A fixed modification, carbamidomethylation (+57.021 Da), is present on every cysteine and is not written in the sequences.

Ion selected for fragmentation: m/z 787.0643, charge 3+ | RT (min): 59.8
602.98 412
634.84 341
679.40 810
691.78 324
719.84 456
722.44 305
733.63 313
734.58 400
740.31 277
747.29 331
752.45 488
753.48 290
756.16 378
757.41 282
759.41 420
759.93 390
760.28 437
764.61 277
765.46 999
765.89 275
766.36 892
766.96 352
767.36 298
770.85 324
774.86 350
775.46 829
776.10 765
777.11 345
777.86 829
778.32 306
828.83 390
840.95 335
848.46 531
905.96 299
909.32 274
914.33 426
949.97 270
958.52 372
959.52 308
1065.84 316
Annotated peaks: 679.40 (y6) | 914.33 (b17^2) | 602.98 (y11^2) | 634.84 (b12^2) | 840.95 (b16^2) | 691.78 (b13^2) | 764.61 (y14-H2O^2) | 909.32 (b9-H2O) | 949.97 (b18^2)
Suggested sequence: GPGMERADLLDINGQIFAEQGK (prob. 90%)
Formula: C101H163N29O34S
Calculated monoisotopic mass: 2358.1638 Da
Precursor mass error: +3.1 ppm
Cleavages seen: 6 of 21
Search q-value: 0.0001
Residues the ladder does not order: G1-D11, G14-I16, E19-K22

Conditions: The biological material was derived from Arabidopsis thaliana. Sample details: strain: Col-0; material: seedlings; time: 12 days growth; extract: Strep-Tactin affinity purification of TST-AGO1 complexes. The proteins had been digested by trypsin. Tandem mass spectra were obtained on Orbitrap Fusion by means of CID fragmentation. Fragment masses are of low resolution, good to about 0.5 m/z.